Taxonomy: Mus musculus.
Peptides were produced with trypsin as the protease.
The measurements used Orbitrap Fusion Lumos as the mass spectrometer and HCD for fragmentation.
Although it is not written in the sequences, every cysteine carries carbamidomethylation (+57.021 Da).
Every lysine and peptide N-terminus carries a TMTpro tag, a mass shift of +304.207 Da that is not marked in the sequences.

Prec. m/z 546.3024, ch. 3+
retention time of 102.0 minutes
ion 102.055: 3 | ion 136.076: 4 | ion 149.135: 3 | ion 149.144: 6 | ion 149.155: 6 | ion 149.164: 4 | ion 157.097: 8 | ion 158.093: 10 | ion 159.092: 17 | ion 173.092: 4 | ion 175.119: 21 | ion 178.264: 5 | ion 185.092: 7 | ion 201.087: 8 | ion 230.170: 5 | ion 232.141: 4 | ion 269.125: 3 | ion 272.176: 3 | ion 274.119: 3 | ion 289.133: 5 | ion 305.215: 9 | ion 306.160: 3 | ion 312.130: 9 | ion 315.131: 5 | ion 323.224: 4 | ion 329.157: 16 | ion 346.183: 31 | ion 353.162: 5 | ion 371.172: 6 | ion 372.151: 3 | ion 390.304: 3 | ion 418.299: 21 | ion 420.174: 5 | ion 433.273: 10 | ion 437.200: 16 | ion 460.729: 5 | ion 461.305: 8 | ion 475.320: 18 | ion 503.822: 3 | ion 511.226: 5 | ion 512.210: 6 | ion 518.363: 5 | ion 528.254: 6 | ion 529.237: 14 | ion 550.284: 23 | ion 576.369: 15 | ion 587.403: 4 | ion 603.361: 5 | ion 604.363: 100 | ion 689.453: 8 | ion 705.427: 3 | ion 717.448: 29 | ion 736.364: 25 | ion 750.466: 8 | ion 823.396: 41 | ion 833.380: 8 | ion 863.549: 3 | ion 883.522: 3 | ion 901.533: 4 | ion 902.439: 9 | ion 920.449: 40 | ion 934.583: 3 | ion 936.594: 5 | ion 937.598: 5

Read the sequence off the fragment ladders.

The 3+ precursor at m/z 546.3024 corresponds to a neutral mass of 1635.885 Da.

y series read C-terminus first; origin at water plus a proton (19.018):
y1 175.119: +156.101 = R
y2 306.160: +131.041 = M
y3 437.200: +131.040 = M
y4 550.284: +113.084 = L/I
y5 736.364: +186.080 = W
y6 823.396: +87.032 = S
y7 920.449: +97.053 = P
From the last y ion to the intact peptide (MH+): 716.44 = a gap, not read here

b ladder from the N-terminus, baseline proton = 1.007:
b1 418.299: +417.292 = L/I with the terminal +304.21
b2 475.320: +57.021 = G
b3 604.363: +129.043 = E
b4 717.448: +113.085 = L/I
b6 901.533: +184.085 = tentatively P + S, order unknown

Record: peptide LGELPSWIMMR, matched; mass 1635.880 Da, calculated. The mass differences alone cannot distinguish L from I.

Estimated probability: 0.99
Peaks accounted for: y1 at 175.119, y2 at 306.160, y3 at 437.200, y4 at 550.284, y5 at 736.364, y6 at 823.396, y7 at 920.449, y7++ at 460.729, b1 at 418.299, b2 at 475.320, b3 at 604.363, b4 at 717.448, b6 at 901.533, y1-NH3 at 158.093, y2-NH3 at 289.133, y3-NH3 at 420.174, y7-H2O at 902.439, b6-H2O at 883.522, a1 at 390.304, a3 at 576.369, a4 at 689.453, internal PS-CO at 157.097, internal PS at 185.092, internal SW at 274.119, internal PSW-H2O at 353.162, internal PSW at 371.172, imm E at 102.055, imm W at 159.092, whole tag at 305.215